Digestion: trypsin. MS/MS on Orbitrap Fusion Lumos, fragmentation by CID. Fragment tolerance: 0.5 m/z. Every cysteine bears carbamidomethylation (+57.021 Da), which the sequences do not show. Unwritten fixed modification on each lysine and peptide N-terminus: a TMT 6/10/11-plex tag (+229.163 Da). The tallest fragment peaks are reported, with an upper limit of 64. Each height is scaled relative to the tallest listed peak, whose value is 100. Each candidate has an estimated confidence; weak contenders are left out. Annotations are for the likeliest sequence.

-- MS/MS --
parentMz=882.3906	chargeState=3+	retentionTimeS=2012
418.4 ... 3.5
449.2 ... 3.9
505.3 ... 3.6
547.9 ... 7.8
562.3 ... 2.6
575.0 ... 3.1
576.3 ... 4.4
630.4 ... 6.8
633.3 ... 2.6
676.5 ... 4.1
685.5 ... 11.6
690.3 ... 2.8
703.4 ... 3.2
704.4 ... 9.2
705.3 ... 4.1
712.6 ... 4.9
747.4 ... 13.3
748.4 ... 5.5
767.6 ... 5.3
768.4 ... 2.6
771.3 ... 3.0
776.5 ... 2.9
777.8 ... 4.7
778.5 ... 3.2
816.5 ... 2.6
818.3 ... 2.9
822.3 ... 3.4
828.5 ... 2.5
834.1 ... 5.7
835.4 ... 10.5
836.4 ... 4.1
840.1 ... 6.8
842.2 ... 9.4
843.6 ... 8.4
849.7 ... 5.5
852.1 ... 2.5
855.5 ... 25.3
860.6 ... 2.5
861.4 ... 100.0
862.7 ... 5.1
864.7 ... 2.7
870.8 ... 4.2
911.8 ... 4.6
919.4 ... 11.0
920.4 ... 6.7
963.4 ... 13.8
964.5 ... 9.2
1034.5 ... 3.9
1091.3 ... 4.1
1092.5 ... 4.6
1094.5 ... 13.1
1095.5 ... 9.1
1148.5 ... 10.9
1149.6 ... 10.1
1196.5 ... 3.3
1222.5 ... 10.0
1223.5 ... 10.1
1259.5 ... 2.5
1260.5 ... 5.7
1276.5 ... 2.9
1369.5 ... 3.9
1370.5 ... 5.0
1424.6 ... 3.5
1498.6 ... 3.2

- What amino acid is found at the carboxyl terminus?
  Valine (V)

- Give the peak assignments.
  449.2: y4
562.3: y5 +L
633.3: y6 +A
690.3: y7 +G
747.4: y8 +G
919.4: y10 +GD
1034.5: y11 +D
1148.5: y13 +GG
575.0: y13++
1276.5: y14 +Q
776.5: y16++ +QM(+15.99)
842.2: y17++ +M
505.3: b2 +M(+15.99)Q
576.3: b3 +A
704.4: b4 +Q
835.4: b5 +M
963.4: b6 +Q
1094.5: b7 +M
1222.5: b8 +Q
1369.5: b9 +M(+15.99)
685.5: b9++
777.8: b11++ +QG
843.6: b22+++
1259.5: y14-NH3
818.3: b5-NH3
705.3: b4 13C
748.4: y8 13C
836.4: b5 13C
920.4: y10 13C
964.5: b6 13C
1095.5: b7 13C

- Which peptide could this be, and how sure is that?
  M(+15.99)QAQMQMQM(+15.99)QGGDGDGGALGHHV
P(correct): 95%

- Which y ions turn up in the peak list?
  y4, y5, y6, y7, y8, y10, y11, y13, y14, y16 and y17.

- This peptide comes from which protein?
  Septin-2 (SEPTIN2, Q15019), residues 339 to 361.

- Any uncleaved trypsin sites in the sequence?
  None were missed.